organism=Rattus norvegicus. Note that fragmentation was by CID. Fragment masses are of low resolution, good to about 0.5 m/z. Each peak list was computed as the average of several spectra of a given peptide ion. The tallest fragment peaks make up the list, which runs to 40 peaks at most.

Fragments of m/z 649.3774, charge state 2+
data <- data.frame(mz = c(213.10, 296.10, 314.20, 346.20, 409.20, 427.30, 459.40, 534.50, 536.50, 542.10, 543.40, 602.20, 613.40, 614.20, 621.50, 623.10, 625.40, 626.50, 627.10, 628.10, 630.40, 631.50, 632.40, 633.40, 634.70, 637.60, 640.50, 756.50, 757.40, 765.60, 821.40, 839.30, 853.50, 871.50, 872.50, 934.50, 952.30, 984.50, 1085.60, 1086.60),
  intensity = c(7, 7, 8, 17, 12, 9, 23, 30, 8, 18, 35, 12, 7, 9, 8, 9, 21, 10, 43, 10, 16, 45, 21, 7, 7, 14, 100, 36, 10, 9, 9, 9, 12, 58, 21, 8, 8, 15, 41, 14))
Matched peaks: {"y(3) +GNR": 346.20, "y(4) +L": 459.40, "y(7) +TPV": 756.50, "y(8) +D": 871.50, "y(9) +I": 984.50, "y(10) +T": 1085.60, "y(10)^2": 543.40, "b(2) +VI": 213.10, "b(3) +T": 314.20, "b(4) +I": 427.30, "y(8)-H2O": 853.50, "y(10)-H2O^2": 534.50, "b(3)-H2O": 296.10, "b(4)-H2O": 409.20, "b(6)-H2O": 625.40, "b(8)-H2O": 821.40, "b(9)-H2O": 934.50, "p-H2O^2": 640.50, "b(6)-H2O M+1": 626.50, "y(7) M+1": 757.40, "y(8) M+1": 872.50, "y(10) M+1": 1086.60}
Ranked matches:
- VITIDTPVLGNR: firm
Cleavages seen: 6 of 11
Species: Rattus norvegicus
Residues the ladder does not order: V1-I2, T6-V8, G10-R12